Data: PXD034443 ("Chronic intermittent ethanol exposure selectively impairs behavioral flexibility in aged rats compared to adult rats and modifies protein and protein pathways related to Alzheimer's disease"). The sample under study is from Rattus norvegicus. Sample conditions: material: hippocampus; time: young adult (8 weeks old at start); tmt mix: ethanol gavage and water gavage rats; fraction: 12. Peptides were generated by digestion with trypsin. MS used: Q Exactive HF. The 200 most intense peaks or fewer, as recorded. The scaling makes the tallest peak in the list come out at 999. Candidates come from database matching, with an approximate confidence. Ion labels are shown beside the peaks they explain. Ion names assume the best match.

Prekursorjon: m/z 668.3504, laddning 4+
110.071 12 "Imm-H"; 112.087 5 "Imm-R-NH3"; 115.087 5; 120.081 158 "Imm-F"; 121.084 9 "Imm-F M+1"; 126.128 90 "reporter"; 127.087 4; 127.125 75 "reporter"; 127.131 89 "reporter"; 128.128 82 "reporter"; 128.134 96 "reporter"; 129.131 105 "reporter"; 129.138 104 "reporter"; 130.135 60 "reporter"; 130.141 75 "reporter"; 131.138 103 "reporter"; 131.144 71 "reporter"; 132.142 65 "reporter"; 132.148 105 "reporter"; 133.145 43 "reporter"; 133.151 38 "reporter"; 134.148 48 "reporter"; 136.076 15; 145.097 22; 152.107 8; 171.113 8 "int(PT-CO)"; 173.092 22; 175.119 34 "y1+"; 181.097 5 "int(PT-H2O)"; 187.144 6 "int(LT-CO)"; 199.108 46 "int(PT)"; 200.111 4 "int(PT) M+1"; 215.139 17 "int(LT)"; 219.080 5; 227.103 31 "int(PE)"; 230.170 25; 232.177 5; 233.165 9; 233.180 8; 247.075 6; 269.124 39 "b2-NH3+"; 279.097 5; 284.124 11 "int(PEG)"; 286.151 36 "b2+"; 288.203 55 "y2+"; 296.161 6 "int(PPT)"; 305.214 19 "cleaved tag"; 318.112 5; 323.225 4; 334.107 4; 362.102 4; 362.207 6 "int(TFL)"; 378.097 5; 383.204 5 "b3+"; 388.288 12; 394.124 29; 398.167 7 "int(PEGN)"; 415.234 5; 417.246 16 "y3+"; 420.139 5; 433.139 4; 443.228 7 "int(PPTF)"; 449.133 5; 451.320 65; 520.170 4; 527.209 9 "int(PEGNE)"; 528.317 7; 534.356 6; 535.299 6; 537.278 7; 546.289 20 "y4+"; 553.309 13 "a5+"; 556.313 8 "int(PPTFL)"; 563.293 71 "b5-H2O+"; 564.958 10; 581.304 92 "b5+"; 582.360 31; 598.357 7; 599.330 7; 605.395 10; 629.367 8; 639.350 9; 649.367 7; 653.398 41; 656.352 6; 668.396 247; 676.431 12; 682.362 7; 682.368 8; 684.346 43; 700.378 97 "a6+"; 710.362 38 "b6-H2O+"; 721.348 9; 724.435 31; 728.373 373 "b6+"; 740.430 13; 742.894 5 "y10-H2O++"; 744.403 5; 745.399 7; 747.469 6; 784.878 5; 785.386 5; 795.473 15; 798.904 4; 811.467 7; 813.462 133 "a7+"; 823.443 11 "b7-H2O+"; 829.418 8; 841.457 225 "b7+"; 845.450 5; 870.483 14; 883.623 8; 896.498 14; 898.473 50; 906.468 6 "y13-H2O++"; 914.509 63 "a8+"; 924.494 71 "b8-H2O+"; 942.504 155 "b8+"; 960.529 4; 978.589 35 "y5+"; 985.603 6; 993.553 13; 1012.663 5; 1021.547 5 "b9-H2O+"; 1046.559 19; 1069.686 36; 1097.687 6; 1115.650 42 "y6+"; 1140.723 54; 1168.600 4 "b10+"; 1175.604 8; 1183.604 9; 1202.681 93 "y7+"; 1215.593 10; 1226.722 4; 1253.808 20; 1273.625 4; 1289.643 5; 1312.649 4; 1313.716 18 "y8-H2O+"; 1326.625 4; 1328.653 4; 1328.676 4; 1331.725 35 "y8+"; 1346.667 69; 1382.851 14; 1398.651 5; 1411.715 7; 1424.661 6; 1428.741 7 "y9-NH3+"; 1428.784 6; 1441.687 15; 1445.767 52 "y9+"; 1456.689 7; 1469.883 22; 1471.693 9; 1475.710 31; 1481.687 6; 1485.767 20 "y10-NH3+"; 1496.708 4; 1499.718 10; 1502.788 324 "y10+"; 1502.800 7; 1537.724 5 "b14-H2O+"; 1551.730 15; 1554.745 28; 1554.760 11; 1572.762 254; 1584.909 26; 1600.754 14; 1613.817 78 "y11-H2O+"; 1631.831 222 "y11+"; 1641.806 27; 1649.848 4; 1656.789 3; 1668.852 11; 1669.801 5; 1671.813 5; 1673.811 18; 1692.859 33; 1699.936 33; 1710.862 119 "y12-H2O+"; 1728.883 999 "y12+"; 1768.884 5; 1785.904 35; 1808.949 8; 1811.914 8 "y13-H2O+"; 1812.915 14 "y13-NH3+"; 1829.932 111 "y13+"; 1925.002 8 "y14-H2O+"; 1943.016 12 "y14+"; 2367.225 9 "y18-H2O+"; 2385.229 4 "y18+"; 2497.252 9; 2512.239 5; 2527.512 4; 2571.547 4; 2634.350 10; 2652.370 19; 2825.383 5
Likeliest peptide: ERPPTFLTPEGNESHK[TMTpro]EELR [0.98]
Molecular formula: C110[13C]7H185N31[15N]2O38
Precursor error: -0.3 ppm
Explained intensity: 73%
Precursor neutral mass: 2669.372 Da